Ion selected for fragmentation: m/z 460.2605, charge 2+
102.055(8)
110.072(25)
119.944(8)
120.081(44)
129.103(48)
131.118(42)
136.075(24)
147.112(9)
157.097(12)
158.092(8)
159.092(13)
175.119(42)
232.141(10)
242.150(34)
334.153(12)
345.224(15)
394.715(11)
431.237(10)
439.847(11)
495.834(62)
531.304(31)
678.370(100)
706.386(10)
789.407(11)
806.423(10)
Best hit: LQFWLGR (confidence 0.50); else LQFWIGR (confidence 0.50)
Leucine and isoleucine cannot be told apart here.
Interpreted peaks under the best match: immonium F (120.081), y1-NH3+ (158.092), immonium W (159.092), y1+ (175.119), y2+ (232.141), b2+ (242.150), internal FW (334.153), y3+ (345.224), y4+ (531.304), y5+ (678.370), y6-NH3+ (789.407), y6+ (806.423)

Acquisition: Digestion: trypsin. Instrument used: Q Exactive.